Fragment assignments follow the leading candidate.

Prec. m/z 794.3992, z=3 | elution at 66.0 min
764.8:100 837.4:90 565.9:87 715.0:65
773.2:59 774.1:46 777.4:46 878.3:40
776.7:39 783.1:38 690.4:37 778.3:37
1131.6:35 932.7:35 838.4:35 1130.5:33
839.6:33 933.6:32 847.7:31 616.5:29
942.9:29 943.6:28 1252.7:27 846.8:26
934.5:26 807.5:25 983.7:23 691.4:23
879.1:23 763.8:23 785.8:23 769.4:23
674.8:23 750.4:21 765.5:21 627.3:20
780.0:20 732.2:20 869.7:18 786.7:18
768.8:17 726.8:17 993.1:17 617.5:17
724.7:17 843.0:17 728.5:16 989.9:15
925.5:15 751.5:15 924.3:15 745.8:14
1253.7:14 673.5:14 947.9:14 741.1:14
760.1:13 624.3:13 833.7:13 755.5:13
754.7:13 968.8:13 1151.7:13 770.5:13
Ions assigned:
847.7: y7
1130.5: y10
565.9: y10^2
616.5: y11^2
878.3: y17^2
627.3: b6
769.4: b8
674.8: b14^2
932.7: b19^2
770.5: b8 iso1
Suggested sequence: ADVIVEAANGPLTPDADDVLTER (prob. 90%)
Explained intensity: 19%
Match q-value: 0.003
Order not fixed by the main ion series: A1-E6, N9-L12, D15-A16, D17-V19, L20-R23

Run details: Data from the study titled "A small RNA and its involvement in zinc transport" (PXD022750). Taxon: Haloferax volcanii. Conditions of this sample: strain: H66; genotype: wild type; material: cells; extract: cytosolic fraction; medium: Hv-Ca medium with uracil; time: exponential phase (OD650 0.6-0.74). Digested with trypsin. Fragmentation was carried out by CID, with LTQ Orbitrap Velos as the instrument. Low-resolution MS/MS; allow 0.5 m/z on fragment masses.